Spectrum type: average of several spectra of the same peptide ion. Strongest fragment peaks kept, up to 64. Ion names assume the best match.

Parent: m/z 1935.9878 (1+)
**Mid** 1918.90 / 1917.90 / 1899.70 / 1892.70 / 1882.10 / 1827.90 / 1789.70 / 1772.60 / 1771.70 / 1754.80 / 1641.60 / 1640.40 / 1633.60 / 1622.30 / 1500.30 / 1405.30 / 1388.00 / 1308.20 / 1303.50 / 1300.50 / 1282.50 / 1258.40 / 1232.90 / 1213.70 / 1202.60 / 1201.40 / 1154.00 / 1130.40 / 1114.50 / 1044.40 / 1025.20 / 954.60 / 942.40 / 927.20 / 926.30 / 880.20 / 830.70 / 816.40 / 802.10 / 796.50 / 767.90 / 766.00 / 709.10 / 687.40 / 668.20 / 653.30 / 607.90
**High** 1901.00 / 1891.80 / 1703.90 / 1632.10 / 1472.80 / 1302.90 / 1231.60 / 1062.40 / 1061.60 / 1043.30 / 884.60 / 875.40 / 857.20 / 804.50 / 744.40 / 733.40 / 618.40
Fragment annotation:
  618.40 y6
  733.40 y7
  804.50 y8
  1061.60 y11
  1231.60 y13
  1302.90 y14
  1472.80 y16
  1703.90 y18
  1213.70 y13-H2O
  744.40 b8-H2O
  1114.50 b12-H2O
  875.40 b9 or y9
  1917.90 parent-H2O
  1062.40 y11 isotope
Interpretation: TMAC(cam)GIAGLSVAADSLSAIK
Confidence in the match: 0.99
Theoretical neutral mass: 1934.9805 Da
Intensity explained: 35%
Bonds covered: 8 of 19
Protein match: Formate acetyltransferase 1 (pflB, P09373)
Position in protein: 522-541
Species: Escherichia coli

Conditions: The sample material stems from Escherichia coli. Dissociation method: CID. Fragments were measured at unit resolution, so match them within 0.5 m/z.